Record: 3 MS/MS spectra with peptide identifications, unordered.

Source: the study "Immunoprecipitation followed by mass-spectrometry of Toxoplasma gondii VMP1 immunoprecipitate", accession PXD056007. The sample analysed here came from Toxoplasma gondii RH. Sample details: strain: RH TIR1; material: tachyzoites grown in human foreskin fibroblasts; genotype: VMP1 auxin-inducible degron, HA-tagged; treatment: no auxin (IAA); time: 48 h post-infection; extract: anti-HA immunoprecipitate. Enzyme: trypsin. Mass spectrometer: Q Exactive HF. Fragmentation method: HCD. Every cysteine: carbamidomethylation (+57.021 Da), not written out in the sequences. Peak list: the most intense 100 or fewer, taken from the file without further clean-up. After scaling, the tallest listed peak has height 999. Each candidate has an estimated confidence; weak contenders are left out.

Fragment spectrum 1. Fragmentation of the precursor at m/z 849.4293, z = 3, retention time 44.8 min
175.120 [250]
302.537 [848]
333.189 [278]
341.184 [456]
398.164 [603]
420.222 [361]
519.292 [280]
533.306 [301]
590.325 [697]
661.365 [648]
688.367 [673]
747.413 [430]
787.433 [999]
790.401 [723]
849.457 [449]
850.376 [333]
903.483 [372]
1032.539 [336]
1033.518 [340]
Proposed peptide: VPYSQIVPNADATSAELEAGISSAR [0.90]
Taxon: Toxoplasma gondii
Observed mass: 2545.266 Da
Labelled peaks:
- 175.12: y1
- 333.19: y3
- 420.22: y4
- 533.31: y5
- 590.33: y6
- 661.37: y7
- 688.37: b6
- 787.43: b7
- 790.40: y8
- 903.48: y9
- 1032.54: y10

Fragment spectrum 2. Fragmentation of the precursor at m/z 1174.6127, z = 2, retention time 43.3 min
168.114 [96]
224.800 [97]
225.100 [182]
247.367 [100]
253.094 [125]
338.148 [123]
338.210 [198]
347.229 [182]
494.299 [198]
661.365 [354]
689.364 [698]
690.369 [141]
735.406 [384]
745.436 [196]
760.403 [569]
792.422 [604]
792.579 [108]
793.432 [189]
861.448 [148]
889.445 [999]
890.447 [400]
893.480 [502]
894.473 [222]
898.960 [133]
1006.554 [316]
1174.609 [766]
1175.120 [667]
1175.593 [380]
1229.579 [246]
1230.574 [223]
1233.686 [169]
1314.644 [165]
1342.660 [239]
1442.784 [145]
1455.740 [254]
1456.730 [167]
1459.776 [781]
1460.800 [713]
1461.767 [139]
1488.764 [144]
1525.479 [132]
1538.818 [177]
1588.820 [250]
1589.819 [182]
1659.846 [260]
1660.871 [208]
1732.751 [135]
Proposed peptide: (pyro)-QLIVDHAEPENILTGPGSFSIK [0.99]
Observed mass: 2347.211 Da
Labelled peaks:
- 225.10: internal-DH-28
- 253.09: internal-DH
- 338.15: internal-HAE
- 338.21: b3
- 347.23: y3
- 494.30: y4
- 661.37: a6
- 689.36: b6
- 690.37: b6 M+1
- 735.41: y7
- 760.40: b7
- 792.42: y8
- 793.43: y8 M+1
- 861.45: a8
- 889.45: b8
- 890.45: b8 M+1
- 893.48: y9
- 898.96: y17^2+
- 1006.55: y10
- 1174.61: precursor^2+
- 1175.12: precursor^2+ M+1
- 1229.58: b11
- 1230.57: b11 M+1
- 1233.69: y12
- 1342.66: b12
- 1455.74: b13
- 1459.78: y14
- 1588.82: y15
- 1589.82: y15 M+1
- 1659.85: y16

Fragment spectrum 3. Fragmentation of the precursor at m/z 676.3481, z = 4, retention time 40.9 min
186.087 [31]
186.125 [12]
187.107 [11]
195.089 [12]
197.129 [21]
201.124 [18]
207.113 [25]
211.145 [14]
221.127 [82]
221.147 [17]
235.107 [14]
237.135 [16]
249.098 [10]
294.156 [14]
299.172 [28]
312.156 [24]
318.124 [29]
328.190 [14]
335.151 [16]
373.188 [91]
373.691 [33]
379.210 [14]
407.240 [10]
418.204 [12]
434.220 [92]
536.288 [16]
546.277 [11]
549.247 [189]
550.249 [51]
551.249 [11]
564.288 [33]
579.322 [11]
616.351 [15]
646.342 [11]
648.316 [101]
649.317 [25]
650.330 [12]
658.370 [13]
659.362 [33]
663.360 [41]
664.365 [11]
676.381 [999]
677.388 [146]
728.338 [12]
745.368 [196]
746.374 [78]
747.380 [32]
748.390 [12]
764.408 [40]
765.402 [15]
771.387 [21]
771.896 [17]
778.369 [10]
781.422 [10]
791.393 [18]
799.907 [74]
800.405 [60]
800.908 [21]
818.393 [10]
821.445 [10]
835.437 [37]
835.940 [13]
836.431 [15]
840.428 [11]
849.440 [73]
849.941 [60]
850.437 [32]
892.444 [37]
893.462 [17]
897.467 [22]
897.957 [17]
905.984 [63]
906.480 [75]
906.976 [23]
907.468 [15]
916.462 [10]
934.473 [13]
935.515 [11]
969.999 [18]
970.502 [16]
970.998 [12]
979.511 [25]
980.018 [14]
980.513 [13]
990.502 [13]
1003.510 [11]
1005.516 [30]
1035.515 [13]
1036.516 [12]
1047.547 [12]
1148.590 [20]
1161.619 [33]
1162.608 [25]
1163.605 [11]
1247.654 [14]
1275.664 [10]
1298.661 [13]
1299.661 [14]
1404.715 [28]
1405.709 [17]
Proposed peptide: NALQHVTPETALEHGVLFPVDVCR [0.99]
Observed mass: 2701.363 Da
Labelled peaks:
- 186.09: b2
- 195.09: internal-HG
- 197.13: internal-PV
- 201.12: internal-VT
- 237.14: internal-HV
- 294.16: internal-HGV
- 299.17: b3
- 312.16: internal-PVD
- 318.12: y2-17
- 335.15: y2
- 373.19: y6^2+
- 373.69: y6^2+ M+1
- 379.21: internal-LQH
- 407.24: internal-HGVL
- 434.22: y3
- 546.28: b10^2+
- 549.25: y4
- 550.25: y4 M+1
- 551.25: y4 M+2
- 564.29: b5
- 646.34: b6-17
- 648.32: y5
- 649.32: y5 M+1
- 663.36: b6
- 664.37: b6 M+1
- 728.34: y6-17
- 745.37: y6
- 746.37: y6 M+1
- 747.38: y6 M+2
- 748.39: y6 M+3
- 764.41: b7
- 771.39: b14^2+
- 791.39: b15-17^2+
- 799.91: b15^2+
- 800.41: b15^2+ M+1
- 800.91: b15^2+ M+2
- 840.43: b16-18^2+
- 849.44: b16^2+
- 849.94: b16^2+ M+1
- 850.44: b16^2+ M+2
- 892.44: y7
- 897.47: b17-17^2+
- 905.98: b17^2+
- 906.48: b17^2+ M+1
- 906.98: b17^2+ M+2
- 970.00: y17^2+
- 970.50: y17^2+ M+1
- 971.00: y17^2+ M+2
- 979.51: b18^2+
- 980.02: b18^2+ M+1
- 980.51: b18^2+ M+2
- 990.50: b9
- 1005.52: y8
- 1161.62: y10
- 1162.61: b11
- 1163.61: b11 M+1
- 1275.66: b12
- 1298.66: y11
- 1299.66: y11 M+1
- 1404.72: b13
- 1405.71: b13 M+1